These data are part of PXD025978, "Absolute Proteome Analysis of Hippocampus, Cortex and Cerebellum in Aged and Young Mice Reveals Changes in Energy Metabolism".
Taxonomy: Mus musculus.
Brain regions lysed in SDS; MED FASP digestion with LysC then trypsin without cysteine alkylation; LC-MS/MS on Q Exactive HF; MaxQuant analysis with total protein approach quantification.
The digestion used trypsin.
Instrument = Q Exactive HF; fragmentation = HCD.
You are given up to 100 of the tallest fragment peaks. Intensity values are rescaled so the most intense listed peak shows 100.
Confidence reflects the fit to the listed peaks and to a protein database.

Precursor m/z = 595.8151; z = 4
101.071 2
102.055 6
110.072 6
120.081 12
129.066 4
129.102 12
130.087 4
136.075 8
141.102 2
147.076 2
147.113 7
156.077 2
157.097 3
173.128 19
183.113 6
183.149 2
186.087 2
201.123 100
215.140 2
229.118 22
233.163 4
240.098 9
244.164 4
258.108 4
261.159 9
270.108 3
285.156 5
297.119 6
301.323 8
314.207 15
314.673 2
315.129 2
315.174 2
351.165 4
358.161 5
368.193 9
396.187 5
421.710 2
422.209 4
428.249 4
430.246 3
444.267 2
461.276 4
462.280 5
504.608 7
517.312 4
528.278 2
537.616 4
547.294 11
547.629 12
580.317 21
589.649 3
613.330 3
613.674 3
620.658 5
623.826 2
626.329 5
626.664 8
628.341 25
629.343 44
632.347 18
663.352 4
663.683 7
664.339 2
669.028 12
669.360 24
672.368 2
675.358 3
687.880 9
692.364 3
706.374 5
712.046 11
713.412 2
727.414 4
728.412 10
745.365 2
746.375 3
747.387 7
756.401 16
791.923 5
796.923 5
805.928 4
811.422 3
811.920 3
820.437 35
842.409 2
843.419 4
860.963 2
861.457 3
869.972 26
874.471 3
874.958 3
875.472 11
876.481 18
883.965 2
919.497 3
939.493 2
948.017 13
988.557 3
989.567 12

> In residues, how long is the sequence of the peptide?
The peptide is 22 residues long.

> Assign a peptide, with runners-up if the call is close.
DLEQGVVGAHGLLCRLSDRVDK
Confidence: very high, 99%

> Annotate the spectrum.
101.07  imm. Q
102.06  imm. E
110.07  imm. H
129.07  internal-GA
129.10  y1-H2O
130.09  y1-NH3
147.11  y1
157.10  internal-GV
186.09  internal-QG
201.12  a2
229.12  b2
240.10  internal-EQ-H2O
258.11  internal-EQ
285.16  internal-QGV
297.12  internal-EQG-H2O
315.13  internal-EQG
358.16  b3
504.61  y13 3+
517.31  y4
547.29  y15 3+
547.63  y15 3+ isotope
580.32  y16 3+
687.88  y12 2+
756.40  y13 2+
791.92  y14 2+
811.92  y15-NH3 2+
820.44  y15 2+
860.96  y16-H2O 2+
861.46  y16-NH3 2+
869.97  y16 2+
874.96  b17 2+
919.50  y17 2+
948.02  y18 2+
988.56  y8

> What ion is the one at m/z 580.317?
Peak at m/z 580.317, assigned y16 3+: the last 16 residues (VGAHGLLCRLSDRVDK), charge 3+.

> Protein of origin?
Glyoxylate reductase/hydroxypyruvate reductase (Grhpr, Q91Z53), residues 44 to 65.

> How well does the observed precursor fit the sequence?
Calculated m/z: 595.8155; error: -0.7 ppm.